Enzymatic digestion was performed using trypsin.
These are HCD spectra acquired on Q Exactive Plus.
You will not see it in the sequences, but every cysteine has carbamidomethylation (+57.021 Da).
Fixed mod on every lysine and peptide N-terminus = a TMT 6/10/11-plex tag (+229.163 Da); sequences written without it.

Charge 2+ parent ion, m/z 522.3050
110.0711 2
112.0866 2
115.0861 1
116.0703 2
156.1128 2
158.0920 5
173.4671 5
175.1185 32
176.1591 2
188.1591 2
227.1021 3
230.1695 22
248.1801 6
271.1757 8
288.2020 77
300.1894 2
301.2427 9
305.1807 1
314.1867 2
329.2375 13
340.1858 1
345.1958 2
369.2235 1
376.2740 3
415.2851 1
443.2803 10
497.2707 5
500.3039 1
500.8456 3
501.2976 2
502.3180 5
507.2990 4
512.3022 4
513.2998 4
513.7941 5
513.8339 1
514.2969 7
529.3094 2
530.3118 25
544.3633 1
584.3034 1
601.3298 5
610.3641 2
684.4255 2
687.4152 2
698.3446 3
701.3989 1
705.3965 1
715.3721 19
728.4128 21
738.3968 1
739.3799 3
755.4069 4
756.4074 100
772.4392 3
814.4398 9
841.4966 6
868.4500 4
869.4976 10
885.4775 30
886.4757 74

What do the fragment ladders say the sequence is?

The precursor at m/z 522.3050, charge 2+, has a neutral mass of 1042.595 Da.

Here is the y series, read from the C-terminus and starting from water plus a proton (19.018):
y1 175.1185: +156.1007 = R
y2 288.2020: +113.0835 = L/I
y4 514.2969: +226.0949 = a mass that would fit E + P
y5 601.3298: +87.0329 = S
y6 715.3721: +114.0423 = N
Remaining mass between the last y ion and MH+: 328.23 = V with the terminal +229.16

b series | from N-terminus | start H+ (1.007):
b1 329.2375: +328.2302 = V with the terminal +229.16
b2 443.2803: +114.0428 = N
b3 530.3118: +87.0315 = S
b5 756.4074: +226.0956 = a mass that would fit E + P
b6 869.4976: +113.0902 = L/I
Gap between the last b ion and the whole peptide (MH+, less water): 156.09 = R

Combined: VNS[226.0956 Da]LR. These steps give only the mass of each gap. Read L as L or I.

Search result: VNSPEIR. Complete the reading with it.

PE accounts for the 226.0956 gap (calc. 226.095).
The peptide's calculated mass is 1042.597 Da.

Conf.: fairly high
Peak identities: 112.0866 is imm. R-NH3 | 158.0920 is y1-NH3 | 175.1185 is y1 | 227.1021 is int PE | 230.1695 is whole tag | 271.1757 is y2-NH3 | 288.2020 is y2 | 301.2427 is a1 | 329.2375 is b1 | 340.1858 is int PEI | 415.2851 is a2 | 443.2803 is b2 | 497.2707 is y4-NH3 | 502.3180 is a3 | 512.3022 is b3-H2O | 513.2998 is prec-H2O²⁺ | 513.7941 is prec-NH3²⁺ | 514.2969 is y4 | 530.3118 is b3 | 584.3034 is y5-NH3 | 601.3298 is y5 | 698.3446 is y6-NH3 | 715.3721 is y6 | 728.4128 is a5 | 738.3968 is b5-H2O | 739.3799 is b5-NH3 | 756.4074 is b5 | 841.4966 is a6 | 869.4976 is b6